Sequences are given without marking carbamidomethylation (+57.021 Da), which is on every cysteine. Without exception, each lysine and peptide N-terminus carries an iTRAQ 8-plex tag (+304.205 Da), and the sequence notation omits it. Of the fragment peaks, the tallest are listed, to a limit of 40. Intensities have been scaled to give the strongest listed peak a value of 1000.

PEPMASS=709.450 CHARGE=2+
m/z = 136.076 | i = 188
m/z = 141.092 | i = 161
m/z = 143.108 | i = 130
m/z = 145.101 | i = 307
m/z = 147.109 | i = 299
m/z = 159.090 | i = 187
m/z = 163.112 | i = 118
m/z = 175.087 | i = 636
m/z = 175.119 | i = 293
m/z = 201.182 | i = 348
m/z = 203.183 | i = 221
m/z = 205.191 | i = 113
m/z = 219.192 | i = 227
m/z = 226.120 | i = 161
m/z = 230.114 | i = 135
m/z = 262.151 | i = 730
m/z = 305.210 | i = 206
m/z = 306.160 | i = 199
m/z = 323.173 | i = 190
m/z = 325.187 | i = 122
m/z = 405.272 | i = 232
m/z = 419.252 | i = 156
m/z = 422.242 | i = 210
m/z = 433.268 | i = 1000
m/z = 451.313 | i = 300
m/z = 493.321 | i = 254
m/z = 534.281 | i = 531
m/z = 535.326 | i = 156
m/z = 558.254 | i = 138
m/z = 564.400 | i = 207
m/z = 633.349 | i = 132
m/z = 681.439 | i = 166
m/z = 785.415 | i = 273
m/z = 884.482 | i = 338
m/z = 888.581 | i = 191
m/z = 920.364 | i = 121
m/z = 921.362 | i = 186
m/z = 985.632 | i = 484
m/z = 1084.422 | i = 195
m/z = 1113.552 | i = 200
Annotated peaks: 305.210 intact tag, 323.173 int PPQ, 325.187 int PQV, 405.272 a1, 422.242 int PPQV, 433.268 b1, 451.313 y1, 493.321 y6(2+), 535.326 int PPQVL, 564.400 y2, 888.581 y5, 985.632 y6
Call: QPPQVLK - 90%
Calculated mass: 1416.8914 Da; Intensity explained: 34%; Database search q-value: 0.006; Measured neutral mass: 1416.885 Da; Order not fixed by the main ion series: P3-V5

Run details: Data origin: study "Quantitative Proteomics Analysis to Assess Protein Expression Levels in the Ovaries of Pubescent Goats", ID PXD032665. Organism(s): Capra hircus. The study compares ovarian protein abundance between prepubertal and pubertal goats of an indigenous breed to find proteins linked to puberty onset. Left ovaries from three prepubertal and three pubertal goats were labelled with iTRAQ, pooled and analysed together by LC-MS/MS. Experimental condition: strain: Anhui white goat; material: ovary; itraq mix: prepubertal and pubertal ovaries. Enzymatic digestion was performed using trypsin. For these measurements the instrument was Q Exactive HF.